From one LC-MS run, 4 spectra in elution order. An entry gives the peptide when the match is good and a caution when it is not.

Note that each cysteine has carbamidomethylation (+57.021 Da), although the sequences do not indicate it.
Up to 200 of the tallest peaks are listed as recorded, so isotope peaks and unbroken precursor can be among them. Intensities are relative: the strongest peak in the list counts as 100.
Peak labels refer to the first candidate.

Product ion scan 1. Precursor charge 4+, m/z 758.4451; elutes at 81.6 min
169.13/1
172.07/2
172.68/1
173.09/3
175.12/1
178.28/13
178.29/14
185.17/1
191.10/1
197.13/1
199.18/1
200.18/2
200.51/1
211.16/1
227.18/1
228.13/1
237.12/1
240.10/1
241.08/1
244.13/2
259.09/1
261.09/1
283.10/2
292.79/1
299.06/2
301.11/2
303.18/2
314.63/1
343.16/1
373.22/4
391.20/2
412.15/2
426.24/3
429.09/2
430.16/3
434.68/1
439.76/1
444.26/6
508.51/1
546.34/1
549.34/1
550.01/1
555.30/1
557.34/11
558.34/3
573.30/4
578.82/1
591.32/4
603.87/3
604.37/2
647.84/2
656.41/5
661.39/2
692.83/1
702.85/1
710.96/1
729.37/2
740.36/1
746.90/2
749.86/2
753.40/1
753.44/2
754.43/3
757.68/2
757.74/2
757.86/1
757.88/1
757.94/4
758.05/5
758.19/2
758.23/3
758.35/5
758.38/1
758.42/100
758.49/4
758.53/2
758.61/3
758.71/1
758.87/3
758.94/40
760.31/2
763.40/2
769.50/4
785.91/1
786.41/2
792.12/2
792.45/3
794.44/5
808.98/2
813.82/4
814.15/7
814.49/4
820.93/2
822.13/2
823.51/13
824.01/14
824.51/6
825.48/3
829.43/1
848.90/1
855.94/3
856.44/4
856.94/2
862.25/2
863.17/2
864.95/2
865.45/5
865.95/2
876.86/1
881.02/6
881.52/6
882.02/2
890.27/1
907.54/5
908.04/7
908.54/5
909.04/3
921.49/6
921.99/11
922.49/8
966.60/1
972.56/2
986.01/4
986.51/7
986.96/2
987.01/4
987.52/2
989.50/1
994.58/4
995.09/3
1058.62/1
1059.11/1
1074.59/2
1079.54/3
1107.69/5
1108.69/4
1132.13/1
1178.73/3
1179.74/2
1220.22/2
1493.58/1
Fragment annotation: {"175.12": "y1", "373.22": "y3", "444.26": "y4", "557.34": "y5", "656.41": "y6", "769.50": "y7", "1107.69": "y10", "1178.73": "y11", "823.51": "y15^2", "549.34": "y15^3", "881.02": "y16^2", "994.58": "y18^2", "1058.62": "y19^2", "1220.22": "y22^2", "813.82": "y22^3", "173.09": "b2", "244.13": "b3", "391.20": "b4", "591.32": "b6", "1074.59": "b20^2", "573.30": "b6-18", "758.19": "p^4", "343.16": "int NLD", "558.34": "y5+i", "814.15": "y22^3+i", "814.49": "y22^3+2i", "824.01": "y15^2+i", "824.51": "y15^2+2i", "881.52": "y16^2+i", "882.02": "y16^2+2i", "995.09": "y18^2+i", "1059.11": "y19^2+i", "1108.69": "y10+i", "1179.74": "y11+i"}
Sequence: TAAFSLPLLQNLDPELKAPQILVLAPTR via the M+1 peak [0.99]
Modifications: none
Bonds covered: 17 of 27
Source protein: ATP-dependent RNA helicase DeaD (deaD, Q8XA87)
Species: Escherichia coli
Measured neutral mass: 3029.751 Da (M+1 peak)

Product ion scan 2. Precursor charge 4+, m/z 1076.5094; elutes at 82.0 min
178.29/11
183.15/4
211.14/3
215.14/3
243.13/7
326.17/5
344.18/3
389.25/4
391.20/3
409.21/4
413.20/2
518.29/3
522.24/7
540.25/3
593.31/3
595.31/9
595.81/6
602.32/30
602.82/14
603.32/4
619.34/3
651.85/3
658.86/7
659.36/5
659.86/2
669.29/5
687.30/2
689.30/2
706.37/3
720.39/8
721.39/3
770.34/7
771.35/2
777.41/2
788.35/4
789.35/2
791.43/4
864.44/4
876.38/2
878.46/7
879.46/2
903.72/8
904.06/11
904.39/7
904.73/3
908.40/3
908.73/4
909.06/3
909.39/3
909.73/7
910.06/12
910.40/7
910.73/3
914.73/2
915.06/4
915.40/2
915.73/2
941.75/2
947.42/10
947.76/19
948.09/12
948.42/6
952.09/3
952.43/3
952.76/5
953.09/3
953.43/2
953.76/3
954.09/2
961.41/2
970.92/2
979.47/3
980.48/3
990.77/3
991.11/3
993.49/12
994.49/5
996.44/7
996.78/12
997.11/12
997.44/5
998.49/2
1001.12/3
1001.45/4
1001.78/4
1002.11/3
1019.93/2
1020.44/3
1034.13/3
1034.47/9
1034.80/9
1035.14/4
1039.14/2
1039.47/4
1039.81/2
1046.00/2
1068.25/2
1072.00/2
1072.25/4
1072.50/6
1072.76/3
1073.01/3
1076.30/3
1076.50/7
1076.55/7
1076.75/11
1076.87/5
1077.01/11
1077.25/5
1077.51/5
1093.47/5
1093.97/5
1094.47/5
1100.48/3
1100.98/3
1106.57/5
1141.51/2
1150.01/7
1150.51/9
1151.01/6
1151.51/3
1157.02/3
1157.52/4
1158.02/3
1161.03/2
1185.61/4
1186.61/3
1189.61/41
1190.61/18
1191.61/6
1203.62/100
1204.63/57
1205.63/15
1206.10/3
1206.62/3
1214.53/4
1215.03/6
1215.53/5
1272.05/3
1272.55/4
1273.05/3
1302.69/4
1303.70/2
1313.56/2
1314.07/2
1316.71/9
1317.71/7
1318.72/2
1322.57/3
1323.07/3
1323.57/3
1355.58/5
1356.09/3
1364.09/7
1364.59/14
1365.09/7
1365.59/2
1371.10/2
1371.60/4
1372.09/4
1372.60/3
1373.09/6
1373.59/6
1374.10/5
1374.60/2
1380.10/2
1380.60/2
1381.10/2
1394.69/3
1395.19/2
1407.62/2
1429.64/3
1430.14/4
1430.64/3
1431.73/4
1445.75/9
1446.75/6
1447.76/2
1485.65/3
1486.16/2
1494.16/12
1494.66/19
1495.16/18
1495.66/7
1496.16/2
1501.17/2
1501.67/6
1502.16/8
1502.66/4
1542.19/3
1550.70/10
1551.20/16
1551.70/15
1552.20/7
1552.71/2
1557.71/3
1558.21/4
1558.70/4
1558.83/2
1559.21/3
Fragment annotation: {"518.29": "y4", "619.34": "y5", "720.39": "y6", "791.43": "y7", "878.46": "y8", "993.49": "y9", "1106.57": "y10", "1203.62": "y11", "602.32": "y11^2", "1316.71": "y12", "658.86": "y12^2", "1445.75": "y13", "1558.83": "y14", "687.30": "b6", "788.35": "b7", "998.49": "b9", "1019.93": "b19^2", "1093.47": "b20^2", "1150.01": "b21^2", "1214.53": "b22^2", "1272.05": "b23^2", "1322.57": "b24^2", "1373.09": "b25^2", "1429.64": "b26^2", "1494.16": "b27^2", "1550.70": "b28^2", "1185.61": "y11-18", "593.31": "y11-18^2", "409.21": "b4-18", "540.25": "b5-18", "669.29": "b6-18", "770.34": "b7-18", "1313.56": "b24-18^2", "1364.09": "b25-18^2", "1072.00": "p-18^4", "1072.25": "p-17^4", "183.15": "int PI-28", "211.14": "int PI", "215.14": "int TL", "243.13": "int IE", "326.17": "int PLD", "344.18": "int TLE", "413.20": "int PLDS", "602.82": "y11^2+i", "603.32": "y11^2+2i", "659.36": "y12^2+i", "659.86": "y12^2+2i", "721.39": "y6+i", "771.35": "b7-18+i", "789.35": "b7+i", "879.46": "y8+i", "994.49": "y9+i", "1020.44": "b19^2+i", "1072.50": "p-17^4+i", "1072.76": "p-17^4+2i", "1073.01": "p-17^4+3i", "1093.97": "b20^2+i", "1094.47": "b20^2+2i", "1150.51": "b21^2+i", "1151.01": "b21^2+2i", "1151.51": "b21^2+3i", "1186.61": "y11-18+i", "1204.63": "y11+i", "1205.63": "y11+2i", "1206.62": "y11+3i", "1215.03": "b22^2+i", "1215.53": "b22^2+2i", "1272.55": "b23^2+i", "1273.05": "b23^2+2i", "1314.07": "b24-18^2+i", "1317.71": "y12+i", "1318.72": "y12+2i", "1323.07": "b24^2+i", "1323.57": "b24^2+2i", "1364.59": "b25-18^2+i", "1365.09": "b25-18^2+2i", "1365.59": "b25-18^2+3i", "1373.59": "b25^2+i", "1374.10": "b25^2+2i", "1374.60": "b25^2+3i", "1430.14": "b26^2+i", "1430.64": "b26^2+2i", "1446.75": "y13+i", "1447.76": "y13+2i", "1494.66": "b27^2+i", "1495.16": "b27^2+2i", "1495.66": "b27^2+3i", "1551.20": "b28^2+i", "1551.70": "b28^2+2i", "1552.20": "b28^2+3i"}
Sequence: EPISMETPIGDDEDSHLGDFIEDTTLELPLDSATTE[Methyl]SLR [0.50] / EPISMETPIGDDEDSHLGDFIEDTTLELPLDSATTESLR[Methyl] [0.35]
Same sequence; the site is what is uncertain.
Source protein: RNA polymerase sigma factor RpoD (rpoD, P00579)
Species: Escherichia coli
Measured neutral mass: 4302.008 Da

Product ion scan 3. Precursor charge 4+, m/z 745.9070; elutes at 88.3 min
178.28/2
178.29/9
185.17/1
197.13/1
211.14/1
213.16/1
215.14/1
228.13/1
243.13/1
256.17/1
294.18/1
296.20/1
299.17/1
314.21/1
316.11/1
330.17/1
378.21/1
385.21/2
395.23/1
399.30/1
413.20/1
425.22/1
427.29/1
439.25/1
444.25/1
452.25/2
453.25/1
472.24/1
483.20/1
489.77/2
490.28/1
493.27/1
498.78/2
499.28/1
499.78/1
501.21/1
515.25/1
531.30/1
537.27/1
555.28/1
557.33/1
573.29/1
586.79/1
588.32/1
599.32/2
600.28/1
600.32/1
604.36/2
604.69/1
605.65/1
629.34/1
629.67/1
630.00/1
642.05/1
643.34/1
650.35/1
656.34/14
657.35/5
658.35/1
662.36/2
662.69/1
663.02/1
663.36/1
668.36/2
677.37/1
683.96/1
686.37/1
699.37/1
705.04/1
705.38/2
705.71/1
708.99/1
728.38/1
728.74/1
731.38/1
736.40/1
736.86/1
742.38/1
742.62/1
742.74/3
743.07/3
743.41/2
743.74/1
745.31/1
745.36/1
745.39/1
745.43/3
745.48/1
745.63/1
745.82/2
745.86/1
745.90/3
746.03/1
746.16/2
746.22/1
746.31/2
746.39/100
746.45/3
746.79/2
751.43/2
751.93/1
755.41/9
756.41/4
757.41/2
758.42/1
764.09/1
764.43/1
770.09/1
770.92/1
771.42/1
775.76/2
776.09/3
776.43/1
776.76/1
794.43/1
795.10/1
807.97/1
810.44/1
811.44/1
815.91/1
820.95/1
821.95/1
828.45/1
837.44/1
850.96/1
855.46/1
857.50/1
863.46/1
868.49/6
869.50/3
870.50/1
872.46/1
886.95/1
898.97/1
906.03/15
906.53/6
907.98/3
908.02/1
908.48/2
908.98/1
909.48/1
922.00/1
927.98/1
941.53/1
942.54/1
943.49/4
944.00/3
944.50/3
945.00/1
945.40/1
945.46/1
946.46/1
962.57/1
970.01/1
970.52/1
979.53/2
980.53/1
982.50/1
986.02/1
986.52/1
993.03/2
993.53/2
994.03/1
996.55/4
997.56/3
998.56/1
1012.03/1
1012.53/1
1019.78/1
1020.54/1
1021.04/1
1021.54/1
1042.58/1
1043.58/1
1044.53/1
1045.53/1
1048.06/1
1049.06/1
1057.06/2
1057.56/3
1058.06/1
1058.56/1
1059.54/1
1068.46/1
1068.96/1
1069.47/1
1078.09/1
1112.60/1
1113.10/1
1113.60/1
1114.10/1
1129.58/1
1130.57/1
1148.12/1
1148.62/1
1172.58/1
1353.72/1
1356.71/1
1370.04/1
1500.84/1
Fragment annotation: {"294.18": "y2", "395.23": "y3", "452.25": "y4", "599.32": "y5", "656.34": "y6", "755.41": "y7", "378.21": "y7^2", "868.49": "y8", "996.55": "y9", "498.78": "y9^2", "970.01": "y18^2", "1020.54": "y19^2", "1112.60": "y21^2", "1148.12": "y22^2", "970.52": "y28^3", "256.17": "b3", "385.21": "b4", "472.24": "b5", "573.29": "b6", "686.37": "b7", "828.45": "b9", "941.53": "b10", "1042.58": "b11", "821.95": "b16^2", "907.98": "b18^2", "943.49": "b19^2", "993.03": "b20^2", "1057.06": "b21^2", "979.53": "y9-17", "489.77": "y9-18^2", "1012.03": "y19-17^2", "555.28": "b6-18", "668.36": "b7-18", "810.44": "b9-18", "1353.72": "b14-18", "898.97": "b18-18^2", "1048.06": "b21-18^2", "444.25": "a5", "185.17": "int LV-28", "197.13": "int TL-18", "213.16": "int LV", "215.14": "int TL", "228.13": "int VQ", "243.13": "int LE", "299.17": "int AVQ", "316.11": "int E[Methyl]GD", "330.17": "int LES", "453.25": "y4+i", "490.28": "y9-18^2+i", "499.28": "y9^2+i", "499.78": "y9^2+2i", "600.32": "y5+i", "657.35": "y6+i", "658.35": "y6+2i", "756.41": "y7+i", "757.41": "y7+2i", "758.42": "y7+3i", "811.44": "b9-18+i", "869.50": "y8+i", "870.50": "y8+2i", "908.48": "b18^2+i", "908.98": "b18^2+2i", "909.48": "b18^2+3i", "942.54": "b10+i", "944.00": "b19^2+i", "944.50": "b19^2+2i", "945.00": "b19^2+3i", "980.53": "y9-17+i", "993.53": "b20^2+i", "994.03": "b20^2+2i", "997.56": "y9+i", "998.56": "y9+2i", "1012.53": "y19-17^2+i", "1021.04": "y19^2+i", "1021.54": "y19^2+2i", "1043.58": "b11+i", "1057.56": "b21^2+i", "1058.06": "b21^2+2i", "1058.56": "b21^2+3i", "1113.10": "y21^2+i", "1113.60": "y21^2+2i", "1114.10": "y21^2+3i", "1148.62": "y22^2+i"}
Sequence: AALESTLAAITESLKE[Methyl]GDAVQLVGFGTFK [0.40] / AALESTLAAITE[Methyl]SLKEGDAVQLVGFGTFK [0.20] / AALESTLAAITESLKEGD[Methyl]AVQLVGFGTFK [0.15] / AALESTLAAITESLK[Methyl]EGDAVQLVGFGTFK [0.10]
Same sequence; the site is what is uncertain.
Source protein: DNA-binding protein HU-alpha (hupA, P0ACF2)
Species: Escherichia coli
Measured neutral mass: 2979.599 Da

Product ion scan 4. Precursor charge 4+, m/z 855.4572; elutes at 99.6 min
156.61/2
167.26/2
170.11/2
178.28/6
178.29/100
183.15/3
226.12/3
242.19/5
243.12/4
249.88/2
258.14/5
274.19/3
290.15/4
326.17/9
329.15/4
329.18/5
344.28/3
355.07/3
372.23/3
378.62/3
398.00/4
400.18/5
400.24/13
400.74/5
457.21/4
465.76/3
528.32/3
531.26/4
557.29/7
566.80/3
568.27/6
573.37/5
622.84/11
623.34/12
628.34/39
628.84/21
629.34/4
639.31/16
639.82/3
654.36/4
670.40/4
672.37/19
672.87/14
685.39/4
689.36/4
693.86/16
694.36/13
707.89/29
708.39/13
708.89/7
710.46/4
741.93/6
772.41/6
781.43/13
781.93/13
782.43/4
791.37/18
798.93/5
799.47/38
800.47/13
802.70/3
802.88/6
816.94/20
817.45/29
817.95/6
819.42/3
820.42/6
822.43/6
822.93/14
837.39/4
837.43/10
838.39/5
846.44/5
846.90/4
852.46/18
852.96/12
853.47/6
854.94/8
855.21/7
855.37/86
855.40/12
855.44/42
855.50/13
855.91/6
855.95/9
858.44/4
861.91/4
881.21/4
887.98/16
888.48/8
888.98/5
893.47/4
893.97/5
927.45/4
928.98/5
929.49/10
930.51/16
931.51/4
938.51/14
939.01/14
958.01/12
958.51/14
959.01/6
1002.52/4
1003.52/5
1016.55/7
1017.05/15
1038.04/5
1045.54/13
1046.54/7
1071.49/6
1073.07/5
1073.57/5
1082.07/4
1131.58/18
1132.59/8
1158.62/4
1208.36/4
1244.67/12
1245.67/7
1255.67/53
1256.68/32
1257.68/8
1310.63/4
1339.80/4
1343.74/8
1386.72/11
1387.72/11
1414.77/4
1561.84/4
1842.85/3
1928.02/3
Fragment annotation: {"274.19": "y2", "573.37": "y5", "799.47": "y7", "400.24": "y7^2", "465.76": "y8^2", "1045.54": "y9", "1158.62": "y10", "1255.67": "y11", "628.34": "y11^2", "1386.72": "y12", "693.86": "y12^2", "822.43": "y15^2", "893.47": "y17^2", "928.98": "y18^2", "1002.52": "y19^2", "1038.04": "y20^2", "528.32": "b5", "930.51": "b9", "1131.58": "b12", "1244.67": "b13", "1343.74": "b14", "1414.77": "b15", "1561.84": "b16", "685.39": "y6-17", "226.12": "int PAG", "258.14": "int GIS", "290.15": "int AFA", "326.17": "int PLD", "329.18": "int ATGV", "457.21": "int MPLD", "400.74": "y7^2+i", "628.84": "y11^2+i", "629.34": "y11^2+2i", "694.36": "y12^2+i", "800.47": "y7+i", "822.93": "y15^2+i", "893.97": "y17^2+i", "929.49": "y18^2+i", "931.51": "b9+i", "1046.54": "y9+i", "1132.59": "b12+i", "1245.67": "b13+i", "1256.68": "y11+i", "1257.68": "y11+2i", "1387.72": "y12+i"}
Sequence: FPIGISFPAGSGLVAFAAATGVMPLDMPESVLVR via the M+1 peak [0.95]
Modifications: none
Bonds covered: 17 of 33
Source protein: Aconitate hydratase B (acnB, P36683)
Species: Escherichia coli
Measured neutral mass: 3417.800 Da (M+1 peak)

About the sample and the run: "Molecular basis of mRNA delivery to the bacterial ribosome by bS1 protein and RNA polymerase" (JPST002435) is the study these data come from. Sampled organism(s): Escherichia coli. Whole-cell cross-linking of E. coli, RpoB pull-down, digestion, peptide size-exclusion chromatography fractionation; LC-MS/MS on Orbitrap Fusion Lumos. Experimental condition: fraction: peptide SEC fraction 5. The proteins underwent trypsin digestion. Data were collected with HCD fragmentation on Orbitrap Fusion Lumos.